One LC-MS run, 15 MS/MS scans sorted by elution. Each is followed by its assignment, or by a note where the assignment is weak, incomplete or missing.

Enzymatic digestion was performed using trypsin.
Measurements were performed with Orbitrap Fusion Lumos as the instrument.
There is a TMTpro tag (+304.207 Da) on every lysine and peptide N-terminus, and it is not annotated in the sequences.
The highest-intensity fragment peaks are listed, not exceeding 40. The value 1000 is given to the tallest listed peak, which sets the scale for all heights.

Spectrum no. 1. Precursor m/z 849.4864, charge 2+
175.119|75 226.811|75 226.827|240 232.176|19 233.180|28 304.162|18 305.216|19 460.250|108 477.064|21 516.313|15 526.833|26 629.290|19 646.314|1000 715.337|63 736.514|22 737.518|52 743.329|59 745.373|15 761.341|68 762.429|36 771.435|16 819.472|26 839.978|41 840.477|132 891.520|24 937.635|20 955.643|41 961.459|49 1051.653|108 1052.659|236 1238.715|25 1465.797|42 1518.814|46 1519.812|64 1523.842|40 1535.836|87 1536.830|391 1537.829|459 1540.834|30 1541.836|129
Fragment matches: y1 = 175.119, y2 = 304.162, y4 = 460.250, y6 = 646.314, y7 = 761.341, y9 = 961.459, b1 = 737.518, b3 = 937.635, b4 = 1052.659, b6 = 1238.715, b9 = 1523.842, b9^2 = 762.429, y6-NH3 = 629.290, y7-H2O = 743.329, p-H2O^2 = 840.477, tag ion = 305.216
Possible identities:
* KISN[+0.9840]GEGVER: 0.99
Monoisotopic mass: 1696.9605 Da
Mass error: -1.3 ppm
Bonds covered: 6 of 9

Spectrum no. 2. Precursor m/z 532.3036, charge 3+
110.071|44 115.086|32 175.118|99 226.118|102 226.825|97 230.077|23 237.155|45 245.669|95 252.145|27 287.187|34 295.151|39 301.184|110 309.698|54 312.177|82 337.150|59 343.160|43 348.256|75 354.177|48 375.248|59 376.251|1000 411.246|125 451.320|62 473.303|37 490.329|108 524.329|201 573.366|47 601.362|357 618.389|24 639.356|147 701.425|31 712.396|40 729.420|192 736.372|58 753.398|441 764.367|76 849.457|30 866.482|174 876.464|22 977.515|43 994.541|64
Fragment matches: y1 = 175.118, y2 = 312.177, y3 = 411.246, y4 = 524.329, y5 = 639.356, y6 = 753.398, y7 = 866.482, y8 = 994.541, b1 = 376.251, b2 = 473.303, b3 = 601.362, b4 = 729.420, y2-NH3 = 295.151, y6-NH3 = 736.372, y7-NH3 = 849.457, y8-NH3 = 977.515, b4-NH3 = 712.396, a1 = 348.256, a3 = 573.366, a4 = 701.425, PQ internal = 226.118, ND internal = 230.077, IND internal = 343.160, PQQ internal = 354.177, Imm-H = 110.071
Possible identities:
* APQQINDIVHR: 0.99
Monoisotopic mass: 1593.8912 Da
Mass error: -1.4 ppm
Bonds covered: 10 of 10

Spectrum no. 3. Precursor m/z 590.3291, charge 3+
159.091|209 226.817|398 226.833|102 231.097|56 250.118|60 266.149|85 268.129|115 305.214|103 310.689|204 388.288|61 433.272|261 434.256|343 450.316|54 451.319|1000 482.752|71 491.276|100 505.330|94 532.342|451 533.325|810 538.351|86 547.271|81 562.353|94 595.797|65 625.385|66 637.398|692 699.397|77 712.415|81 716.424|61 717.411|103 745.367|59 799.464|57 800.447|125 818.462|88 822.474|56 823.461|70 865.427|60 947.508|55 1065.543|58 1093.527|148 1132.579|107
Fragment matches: y1 = 451.319, y2 = 637.398, y4 = 822.474, b1 = 434.256, b2 = 533.325, b4 = 717.411, b5 = 818.462, b6 = 947.508, b8 = 1132.579, y2-NH3^2 = 310.689, b4-H2O = 699.397, b5-H2O = 800.447, a2 = 505.330, TE internal = 231.097, Imm-W = 159.091, tag ion = 305.214
Possible identities:
* Q[+0.9840]VPSTEGQWK: 0.85
* QVPSTEGQ[+0.9840]WK: 0.10
Positional isomers that this scan does not fully resolve.
Monoisotopic mass: 1767.9652 Da
Mass error: +0.1 ppm
Bonds covered: 7 of 9

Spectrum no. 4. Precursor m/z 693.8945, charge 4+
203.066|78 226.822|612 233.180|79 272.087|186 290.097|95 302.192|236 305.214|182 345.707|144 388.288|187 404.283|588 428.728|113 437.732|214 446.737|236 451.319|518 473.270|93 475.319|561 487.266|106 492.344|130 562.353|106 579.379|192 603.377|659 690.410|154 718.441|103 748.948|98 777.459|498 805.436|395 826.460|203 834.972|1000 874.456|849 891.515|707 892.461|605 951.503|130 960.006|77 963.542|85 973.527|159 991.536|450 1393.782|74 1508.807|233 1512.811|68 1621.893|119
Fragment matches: y1 = 451.319, y2 = 579.379, y5 = 951.503, y7^2 = 748.948, y8^2 = 777.459, y9^2 = 834.972, y10^2 = 891.515, b1 = 404.283, b2 = 475.319, b3 = 603.377, b4 = 690.410, b5 = 805.436, b6 = 892.461, b7 = 991.536, y2-NH3 = 562.353, y9-NH3^2 = 826.460, b6-H2O = 874.456, b7-H2O = 973.527, a7 = 963.542, SD internal = 203.066, SDS-H2O internal = 272.087, SDS internal = 290.097, N[+0.9840]GLK internal = 718.441, tag ion = 305.214
Possible identities:
* VAQSDSVIN[+0.9840]GLKEENQK: 0.99
Monoisotopic mass: 2771.5487 Da
Mass error: +0.1 ppm
Bonds covered: 13 of 16

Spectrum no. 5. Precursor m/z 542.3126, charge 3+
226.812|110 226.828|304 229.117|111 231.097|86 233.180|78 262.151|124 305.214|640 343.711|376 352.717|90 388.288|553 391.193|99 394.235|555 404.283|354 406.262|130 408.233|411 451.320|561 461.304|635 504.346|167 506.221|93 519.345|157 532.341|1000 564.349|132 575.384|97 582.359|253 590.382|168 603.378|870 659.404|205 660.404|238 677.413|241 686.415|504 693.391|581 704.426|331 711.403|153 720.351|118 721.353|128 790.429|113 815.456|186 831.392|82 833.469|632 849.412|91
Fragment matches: y1 = 451.320, y2 = 582.359, y3 = 693.391, b1 = 404.283, b2 = 461.304, b3 = 532.341, b4 = 603.378, b5 = 704.426, b6 = 833.469, y2-H2O = 564.349, b5-H2O = 686.415, b6-H2O = 815.456, a3 = 504.346, a4 = 575.384, EV internal = 229.117, TE internal = 231.097, tag ion = 305.214
Possible identities:
* VGAATEVE[-18.0106]MK: 0.45
* VGAATE[-18.0106]VEMK: 0.35
* VGAAT[-18.0106]EVEMK: 0.05
* none of these: 0.15
Positional isomers that this scan does not fully resolve.

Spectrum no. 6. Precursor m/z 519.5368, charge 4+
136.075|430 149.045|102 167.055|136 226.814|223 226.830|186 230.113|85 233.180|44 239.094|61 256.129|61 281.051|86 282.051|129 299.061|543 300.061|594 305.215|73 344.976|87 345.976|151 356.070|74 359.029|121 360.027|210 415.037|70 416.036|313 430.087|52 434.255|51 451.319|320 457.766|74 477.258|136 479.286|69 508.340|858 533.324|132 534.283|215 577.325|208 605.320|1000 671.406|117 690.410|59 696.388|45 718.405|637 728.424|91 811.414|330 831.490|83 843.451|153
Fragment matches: y1 = 451.319, y2 = 508.340, y3 = 671.406, y4 = 728.424, y5 = 843.451, b2 = 477.258, b3 = 534.283, b4 = 605.320, b5 = 718.405, b6 = 831.490, a4 = 577.325, a5 = 690.410, TQ internal = 230.113, Imm-Y = 136.075, tag ion = 305.215
Possible identities:
* GDGAILTATQN[+0.9840]GYGK: 0.90
Monoisotopic mass: 2074.1192 Da
Mass error: -0.5 ppm
Bonds covered: 10 of 14

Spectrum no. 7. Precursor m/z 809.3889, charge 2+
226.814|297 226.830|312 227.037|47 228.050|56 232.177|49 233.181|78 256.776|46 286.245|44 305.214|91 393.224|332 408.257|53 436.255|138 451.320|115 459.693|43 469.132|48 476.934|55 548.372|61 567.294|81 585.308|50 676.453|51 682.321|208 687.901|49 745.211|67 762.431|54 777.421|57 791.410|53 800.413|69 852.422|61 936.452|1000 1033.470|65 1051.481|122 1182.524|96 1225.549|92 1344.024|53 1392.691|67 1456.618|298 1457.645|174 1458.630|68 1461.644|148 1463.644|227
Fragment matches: y3 = 393.224, y10 = 936.452, y11 = 1051.481, y12 = 1182.524, b1 = 436.255, b2 = 567.294, b3 = 682.321, b5 = 852.422, b10 = 1225.549, y11-H2O = 1033.470, a1 = 408.257, tag ion = 305.214
Possible identities:
* MMN[+0.9840]GIGGSGDFAR: 0.70
* none of these: 0.30

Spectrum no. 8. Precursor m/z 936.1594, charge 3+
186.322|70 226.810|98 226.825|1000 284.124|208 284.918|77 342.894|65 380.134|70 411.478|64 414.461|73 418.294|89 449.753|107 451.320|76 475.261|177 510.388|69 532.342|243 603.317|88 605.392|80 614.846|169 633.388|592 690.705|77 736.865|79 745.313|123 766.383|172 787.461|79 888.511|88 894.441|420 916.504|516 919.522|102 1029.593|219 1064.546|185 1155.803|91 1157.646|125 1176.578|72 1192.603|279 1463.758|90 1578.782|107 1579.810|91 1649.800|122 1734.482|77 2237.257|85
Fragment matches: y5 = 475.261, y6 = 603.317, y7 = 766.383, y8 = 894.441, y10 = 1064.546, y11 = 1192.603, y14 = 1463.758, y15 = 1578.782, b1 = 418.294, b2 = 532.342, b3 = 633.388, b5 = 787.461, b6 = 916.504, b7 = 1029.593, b8 = 1157.646, a3 = 605.392, a6 = 888.511, PGE internal = 284.124
Possible identities:
* LNTPGELQAN[+0.9840]GTIQAVQYQGAATR: 0.90
Monoisotopic mass: 2805.4582 Da
Mass error: -0.6 ppm
Bonds covered: 15 of 23

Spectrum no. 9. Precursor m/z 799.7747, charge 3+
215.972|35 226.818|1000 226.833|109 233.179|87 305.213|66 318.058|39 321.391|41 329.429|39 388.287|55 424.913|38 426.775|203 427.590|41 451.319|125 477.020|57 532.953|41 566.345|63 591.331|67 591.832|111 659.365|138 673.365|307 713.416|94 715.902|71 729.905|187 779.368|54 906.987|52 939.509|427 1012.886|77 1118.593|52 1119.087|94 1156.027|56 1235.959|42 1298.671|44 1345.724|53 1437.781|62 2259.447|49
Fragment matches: y1 = 451.319, y2 = 566.345, y3 = 713.416, y5 = 939.509, b2^2 = 426.775, b5^2 = 591.832, b6 = 1345.724, b6^2 = 673.365, b7^2 = 729.905, tag ion = 305.213
Possible identities:
* KN[+0.9840]NSEYIPEFDK: 0.98
Monoisotopic mass: 2396.3045 Da
Mass error: -0.9 ppm
Bonds covered: 7 of 11

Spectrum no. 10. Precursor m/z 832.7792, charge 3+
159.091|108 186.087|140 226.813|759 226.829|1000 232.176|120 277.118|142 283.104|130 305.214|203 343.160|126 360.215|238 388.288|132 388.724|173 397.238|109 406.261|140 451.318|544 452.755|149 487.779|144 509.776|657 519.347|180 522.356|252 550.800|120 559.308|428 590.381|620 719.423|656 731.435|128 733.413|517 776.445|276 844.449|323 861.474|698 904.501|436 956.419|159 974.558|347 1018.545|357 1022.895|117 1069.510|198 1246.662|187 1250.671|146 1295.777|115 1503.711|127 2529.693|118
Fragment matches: y1 = 451.318, y4 = 733.413, y5 = 861.474, y6 = 974.558, y6^2 = 487.779, y8 = 1250.671, b1 = 406.261, b2 = 519.347, b3 = 590.381, b4 = 719.423, b5 = 776.445, b6 = 904.501, b7 = 1018.545, b9 = 1246.662, y5-NH3 = 844.449, GQ internal = 186.087, EF internal = 277.118, QD[-18.0106]G internal = 283.104, NVE internal = 343.160, tag ion = 305.214
Possible identities:
* TLAEGQNVEFEIQD[-18.0106]GQK: 0.85
* none of these: 0.15
Monoisotopic mass: 2495.3153 Da
Mass error: +0.2 ppm
Bonds covered: 12 of 16

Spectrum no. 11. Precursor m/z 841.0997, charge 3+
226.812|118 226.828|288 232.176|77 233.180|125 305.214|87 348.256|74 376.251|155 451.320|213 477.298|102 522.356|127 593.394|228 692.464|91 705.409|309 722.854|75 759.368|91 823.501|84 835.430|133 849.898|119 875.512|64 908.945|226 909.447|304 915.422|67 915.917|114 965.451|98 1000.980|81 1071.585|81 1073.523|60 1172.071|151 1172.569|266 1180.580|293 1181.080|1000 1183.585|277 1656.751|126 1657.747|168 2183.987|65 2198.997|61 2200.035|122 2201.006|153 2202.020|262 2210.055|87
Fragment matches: y1 = 451.320, y2 = 522.356, y3 = 593.394, y4 = 692.464, y5 = 823.501, y7 = 1071.585, y11^2 = 759.368, y14^2 = 908.945, y17^2 = 1073.523, b1 = 376.251, b2 = 477.298, b4 = 705.409, b6 = 875.512, a1 = 348.256, p-NH3^3 = 835.430, tag ion = 305.214, y14^2 13C = 909.447
Possible identities:
* ATIDGLENMNSPEMVAAK and a sodium ion in place of a proton (+21.982 Da), position not fixed by the fragments: 0.90

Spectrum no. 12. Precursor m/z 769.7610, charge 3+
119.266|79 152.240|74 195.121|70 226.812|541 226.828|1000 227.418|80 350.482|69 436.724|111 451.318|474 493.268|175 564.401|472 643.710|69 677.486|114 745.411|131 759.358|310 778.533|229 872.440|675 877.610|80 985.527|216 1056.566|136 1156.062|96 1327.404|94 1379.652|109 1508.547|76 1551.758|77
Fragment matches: y1 = 451.318, y2 = 564.401, y3 = 677.486, y4 = 778.533, y5 = 877.610, b5 = 759.358, b6 = 872.440, b7 = 985.527, b8 = 1056.566
Possible identities:
* DANGN[-17.0265]LLADGDSVTIIK: 0.35
* DAN[-17.0265]GNLLADGDSVTIIK: 0.35
* none of these: 0.30
Positional isomers that this scan does not fully resolve.

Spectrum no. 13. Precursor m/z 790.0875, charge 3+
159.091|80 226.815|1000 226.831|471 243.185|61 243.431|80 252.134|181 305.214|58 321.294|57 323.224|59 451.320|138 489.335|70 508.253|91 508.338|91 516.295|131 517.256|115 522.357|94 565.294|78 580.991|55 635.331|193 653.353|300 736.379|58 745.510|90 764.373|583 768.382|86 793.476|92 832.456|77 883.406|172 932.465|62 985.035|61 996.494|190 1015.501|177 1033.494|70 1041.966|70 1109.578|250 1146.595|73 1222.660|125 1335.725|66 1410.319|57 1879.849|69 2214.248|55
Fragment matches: y4 = 516.295, y5 = 653.353, y6 = 768.382, y7 = 883.406, y8 = 996.494, y9 = 1109.578, y10 = 1222.660, b3 = 635.331, b4 = 764.373, b6 = 932.465, b8 = 1146.595, b7-H2O = 1015.501, a4 = 736.379, tag ion = 305.214
Possible identities:
* SNQ[+0.9840]EPATILLIDDHPMLR: 0.55
* SN[+0.9840]QEPATILLIDDHPMLR: 0.40
Positional isomers that this scan does not fully resolve.

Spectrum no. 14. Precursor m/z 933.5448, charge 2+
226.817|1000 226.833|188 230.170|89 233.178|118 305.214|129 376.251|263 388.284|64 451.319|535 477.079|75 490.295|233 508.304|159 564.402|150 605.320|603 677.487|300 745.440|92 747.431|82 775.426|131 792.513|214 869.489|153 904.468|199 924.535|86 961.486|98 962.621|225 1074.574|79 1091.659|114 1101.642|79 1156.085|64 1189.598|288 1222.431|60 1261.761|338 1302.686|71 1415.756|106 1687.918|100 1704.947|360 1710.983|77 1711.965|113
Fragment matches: y1 = 451.319, y2 = 564.402, y3 = 677.487, y4 = 792.513, y6 = 962.621, y7 = 1091.659, y9 = 1261.761, b1 = 376.251, b2 = 490.295, b3 = 605.320, b5 = 775.426, b6 = 904.468, b7 = 961.486, b8 = 1074.574, b9 = 1189.598, b10 = 1302.686, b11 = 1415.756, a5 = 747.431, p-H2O^2 = 924.535, tag ion = 305.214
Possible identities:
* ANN[+0.9840]GIEGIDLLK: 0.99
Monoisotopic mass: 1865.0755 Da
Mass error: -0.3 ppm
Bonds covered: 10 of 11
Source protein: Putative response regulatory protein (Bd1347, Q6MNB3)
Residues: 57-68

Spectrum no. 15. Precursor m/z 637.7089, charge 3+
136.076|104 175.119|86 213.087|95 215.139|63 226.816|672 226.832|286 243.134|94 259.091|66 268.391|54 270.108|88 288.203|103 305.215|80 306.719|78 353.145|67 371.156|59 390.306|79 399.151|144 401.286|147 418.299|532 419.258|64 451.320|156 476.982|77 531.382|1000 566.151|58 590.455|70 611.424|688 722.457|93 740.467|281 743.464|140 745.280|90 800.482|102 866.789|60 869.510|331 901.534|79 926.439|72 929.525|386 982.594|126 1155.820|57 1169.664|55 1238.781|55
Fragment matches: y1 = 175.119, y2 = 288.203, y3 = 401.286, y5 = 611.424, y6 = 740.467, y7 = 869.510, y8 = 982.594, b1 = 418.299, b2 = 531.382, b4 = 743.464, b5 = 800.482, b6 = 929.525, y6-H2O = 722.457, a1 = 390.306, a6 = 901.534, PD internal = 213.087, EL-CO internal = 215.139, EL internal = 243.134, EE internal = 259.091, PDG internal = 270.108, PDGE internal = 399.151, tag ion = 305.215
Possible identities:
* LIPDGELEEPLIIR: 0.99
Monoisotopic mass: 1910.1049 Da
Mass error: -0.0 ppm
Bonds covered: 11 of 13
Source protein: Proline--tRNA ligase (proS, Q6MIW2)
Residues: 107-120